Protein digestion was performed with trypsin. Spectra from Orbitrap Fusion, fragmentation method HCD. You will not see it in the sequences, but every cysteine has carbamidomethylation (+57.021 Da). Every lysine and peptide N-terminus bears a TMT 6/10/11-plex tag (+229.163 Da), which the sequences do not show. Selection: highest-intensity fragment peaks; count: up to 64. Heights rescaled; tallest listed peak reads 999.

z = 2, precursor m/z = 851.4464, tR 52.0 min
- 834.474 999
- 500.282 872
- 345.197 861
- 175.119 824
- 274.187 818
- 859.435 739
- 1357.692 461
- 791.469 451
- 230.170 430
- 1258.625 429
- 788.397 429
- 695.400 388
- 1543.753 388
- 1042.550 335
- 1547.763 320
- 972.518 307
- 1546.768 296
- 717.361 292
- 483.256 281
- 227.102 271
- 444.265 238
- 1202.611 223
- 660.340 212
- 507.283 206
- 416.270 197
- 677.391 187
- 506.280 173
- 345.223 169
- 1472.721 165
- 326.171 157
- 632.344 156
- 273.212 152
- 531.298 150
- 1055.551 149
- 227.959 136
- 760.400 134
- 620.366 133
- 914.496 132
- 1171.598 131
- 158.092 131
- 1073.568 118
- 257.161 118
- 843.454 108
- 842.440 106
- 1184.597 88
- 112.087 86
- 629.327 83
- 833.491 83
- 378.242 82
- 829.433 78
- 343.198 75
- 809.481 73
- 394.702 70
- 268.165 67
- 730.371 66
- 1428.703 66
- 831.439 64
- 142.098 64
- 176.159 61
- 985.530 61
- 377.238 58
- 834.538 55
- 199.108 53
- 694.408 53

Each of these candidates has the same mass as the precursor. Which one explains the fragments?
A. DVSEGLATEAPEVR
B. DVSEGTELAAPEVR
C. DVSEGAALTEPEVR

Which one? C, DVSEGAALTEPEVR.

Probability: 0.99
Peak annotations:
| m/z | ion |
|---|---|
| 500.282 | y4 |
| 345.197 | b1 |
| 175.119 | y1 |
| 274.187 | y2 |
| 859.435 | b7 |
| 1357.692 | y13 |
| 230.170 | tag ion |
| 1258.625 | y12 |
| 788.397 | b6 |
| 1042.550 | y10 |
| 972.518 | b8 |
| 717.361 | b5 |
| 483.256 | y4-NH3 |
| 227.102 | int. EP |
| 444.265 | b2 |
| 1202.611 | b10 |
| 660.340 | b4 |
| 416.270 | a2 |
| 326.171 | int. PEV |
| 632.344 | a4 |
| 531.298 | b3 |
| 1055.551 | b9-H2O |
| 760.400 | a6 |
| 914.496 | y8 |
| 1171.598 | y11 |
| 158.092 | y1-NH3 |
| 1073.568 | b9 |
| 257.161 | y2-NH3 |
| 843.454 | y7 |
| 842.440 | precursor-H2O++ |
| 1184.597 | b10-H2O |
| 112.087 | Imm-R-NH3 |
| 629.327 | y5 |
| 730.371 | y6 |
| 1428.703 | b12 |
| 831.439 | a7 |
| 985.530 | y9 |
| 199.108 | int. EP-CO |